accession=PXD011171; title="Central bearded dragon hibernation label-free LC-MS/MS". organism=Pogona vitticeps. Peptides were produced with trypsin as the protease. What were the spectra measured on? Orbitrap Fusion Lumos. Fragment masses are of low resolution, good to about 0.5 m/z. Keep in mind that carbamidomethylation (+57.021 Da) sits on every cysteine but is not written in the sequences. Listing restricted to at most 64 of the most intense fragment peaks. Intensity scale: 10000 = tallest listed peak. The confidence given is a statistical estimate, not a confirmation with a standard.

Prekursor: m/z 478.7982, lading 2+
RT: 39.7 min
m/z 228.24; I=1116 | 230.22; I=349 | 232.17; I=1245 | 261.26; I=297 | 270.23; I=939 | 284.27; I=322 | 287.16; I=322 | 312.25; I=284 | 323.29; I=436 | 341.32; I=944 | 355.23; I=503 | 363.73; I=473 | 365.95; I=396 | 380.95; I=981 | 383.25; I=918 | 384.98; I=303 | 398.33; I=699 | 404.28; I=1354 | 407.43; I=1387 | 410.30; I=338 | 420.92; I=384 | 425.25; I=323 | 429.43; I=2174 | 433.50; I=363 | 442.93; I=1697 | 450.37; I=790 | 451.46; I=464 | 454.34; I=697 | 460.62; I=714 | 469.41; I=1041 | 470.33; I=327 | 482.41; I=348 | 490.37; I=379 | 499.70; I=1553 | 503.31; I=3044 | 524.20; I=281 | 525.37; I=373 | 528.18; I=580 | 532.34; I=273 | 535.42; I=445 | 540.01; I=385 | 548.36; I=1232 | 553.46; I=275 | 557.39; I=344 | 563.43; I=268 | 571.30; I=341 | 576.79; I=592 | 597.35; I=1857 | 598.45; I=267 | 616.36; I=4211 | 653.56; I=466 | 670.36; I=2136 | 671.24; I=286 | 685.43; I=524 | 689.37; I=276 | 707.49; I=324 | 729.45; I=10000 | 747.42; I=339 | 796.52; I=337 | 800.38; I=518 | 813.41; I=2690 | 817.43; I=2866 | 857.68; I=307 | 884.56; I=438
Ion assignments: 232.17 y2 +GR | 404.28 y4 +GD | 503.31 y5 +V | 616.36 y6 +I | 729.45 y7 +L | 429.43 y8++ +K | 228.24 b2 +VK | 341.32 b3 +L | 454.34 b4 +I | 553.46 b5 +V | 323.29 b3-H2O | 535.42 b5-H2O | 707.49 b7-H2O
Putative peptide: VKLIVGDGR
Posterior probability: 95%
Chemical formula: C42H77N13O12; Calculated monoisotopic mass: 955.5815 Da; Explained intensity: 43%; Bond coverage: 6 of 8; Neutral mass: 955.582 Da; Residues whose order the peaks leave open: G6-D7, G8-R9